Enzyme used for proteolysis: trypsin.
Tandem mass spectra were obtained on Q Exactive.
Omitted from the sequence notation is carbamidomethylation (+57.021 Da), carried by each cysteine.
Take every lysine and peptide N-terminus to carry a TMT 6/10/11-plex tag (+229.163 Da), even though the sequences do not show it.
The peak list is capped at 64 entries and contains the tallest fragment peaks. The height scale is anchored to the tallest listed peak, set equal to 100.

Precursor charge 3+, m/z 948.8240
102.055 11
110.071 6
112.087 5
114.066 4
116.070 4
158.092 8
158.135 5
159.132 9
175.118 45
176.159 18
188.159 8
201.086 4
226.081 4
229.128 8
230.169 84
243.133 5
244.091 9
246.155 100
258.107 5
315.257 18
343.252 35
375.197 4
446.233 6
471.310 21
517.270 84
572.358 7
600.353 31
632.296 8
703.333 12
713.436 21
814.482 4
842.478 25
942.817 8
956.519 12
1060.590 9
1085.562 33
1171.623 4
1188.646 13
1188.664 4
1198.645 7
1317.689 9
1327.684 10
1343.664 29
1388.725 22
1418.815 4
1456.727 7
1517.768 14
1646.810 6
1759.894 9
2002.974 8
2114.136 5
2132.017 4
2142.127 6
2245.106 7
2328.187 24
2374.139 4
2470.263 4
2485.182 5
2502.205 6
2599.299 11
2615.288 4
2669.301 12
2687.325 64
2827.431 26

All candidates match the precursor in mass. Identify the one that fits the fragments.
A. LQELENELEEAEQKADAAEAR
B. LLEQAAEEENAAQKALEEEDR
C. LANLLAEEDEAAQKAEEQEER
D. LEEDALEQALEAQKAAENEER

A

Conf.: firm
Identified fragments: 246.16 = y2, 230.17 = tag ion, 517.27 = y5, 175.12 = y1, 343.25 = b1, 1085.56 = b7, 600.35 = b3, 842.48 = b5, 2328.19 = b16, 1388.73 = y11, 471.31 = b2, 713.44 = b4, 315.26 = a1, 1517.77 = y12, 1188.65 = y9, 956.52 = b6, 703.33 = y7, 102.06 = immonium E, 2599.30 = b19, 1327.68 = b9, 1317.69 = y10, 1060.59 = y8, 1759.89 = y14, 244.09 = int(EN), 158.09 = y1-NH3, 229.13 = y2-NH3, 942.82 = parent-H2O^3+, 632.30 = y6, 2002.97 = y16, 1198.65 = b8, 572.36 = a3, 1456.73 = b10, 2245.11 = y18, 1646.81 = y13, 2142.13 = b14, 446.23 = y4, 2502.21 = y20, 2485.18 = y20-NH3, 112.09 = immonium R-NH3, 2114.14 = a14, 258.11 = int(QE), 243.13 = int(EL), 375.20 = y3, 2132.02 = y17, 2470.26 = b18, 201.09 = int(EA), 814.48 = a5, 226.08 = int(EN-H2O), 1171.62 = y9-NH3, 2374.14 = y19